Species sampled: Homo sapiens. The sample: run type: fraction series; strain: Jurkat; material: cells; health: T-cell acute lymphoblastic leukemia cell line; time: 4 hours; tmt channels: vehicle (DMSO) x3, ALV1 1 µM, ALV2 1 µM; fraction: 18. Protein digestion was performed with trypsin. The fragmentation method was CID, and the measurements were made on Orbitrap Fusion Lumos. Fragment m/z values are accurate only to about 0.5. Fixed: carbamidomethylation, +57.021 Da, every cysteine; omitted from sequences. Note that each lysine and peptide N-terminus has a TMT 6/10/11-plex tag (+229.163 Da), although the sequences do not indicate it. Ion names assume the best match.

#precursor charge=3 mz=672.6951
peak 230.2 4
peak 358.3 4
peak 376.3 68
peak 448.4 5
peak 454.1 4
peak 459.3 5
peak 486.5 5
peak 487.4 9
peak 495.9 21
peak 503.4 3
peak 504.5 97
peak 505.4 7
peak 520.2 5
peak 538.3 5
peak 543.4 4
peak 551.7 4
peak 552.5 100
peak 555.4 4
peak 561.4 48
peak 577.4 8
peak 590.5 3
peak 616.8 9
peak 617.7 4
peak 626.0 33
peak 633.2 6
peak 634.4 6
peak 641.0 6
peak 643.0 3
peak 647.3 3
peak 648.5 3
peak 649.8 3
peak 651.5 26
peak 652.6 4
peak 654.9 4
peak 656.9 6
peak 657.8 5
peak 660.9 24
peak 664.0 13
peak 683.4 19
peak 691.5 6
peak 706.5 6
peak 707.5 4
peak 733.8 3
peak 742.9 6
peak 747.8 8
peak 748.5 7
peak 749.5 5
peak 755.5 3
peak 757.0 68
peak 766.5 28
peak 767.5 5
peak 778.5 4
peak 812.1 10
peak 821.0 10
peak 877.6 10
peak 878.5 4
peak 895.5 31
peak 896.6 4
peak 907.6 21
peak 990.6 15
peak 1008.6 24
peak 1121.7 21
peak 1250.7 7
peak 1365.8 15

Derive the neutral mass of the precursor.
2015.063 Da; that is (m/z − 1.00728) times 3.

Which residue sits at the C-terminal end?
K (lysine).

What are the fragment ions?
376.3	y1 +K
504.5	y2 +Q
651.5	y3 +F
766.5	y4 +D
895.5	y5 +E
448.4	y5++
555.4	y7++ +TI
577.4	b3 +SFI
691.5	b4 +N
778.5	b5 +S
907.6	b6 +E
1121.7	b8 +TI
561.4	b8++
1250.7	b9 +E
626.0	b9++
1365.8	b10 +D
683.4	b10++
757.0	b11++ +F
821.0	b12++ +Q
358.3	y1-H2O
487.4	y2-NH3
634.4	y3-NH3
877.6	y5-H2O
552.5	b8-H2O++
616.8	b9-H2O++
812.1	b12-H2O++
495.9	b7-H2O++ or y6-H2O++
990.6	b7-H2O or y6-H2O
1008.6	y6 or b7
505.4	y2 13C
652.6	y3 13C
767.5	y4 13C
896.6	y5 13C

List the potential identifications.
SFINSETIEDFQK
Conf.: very high
Also possible: none found

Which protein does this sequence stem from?
Zinc finger protein 518B (ZNF518B, Q9C0D4), residues 453 to 465.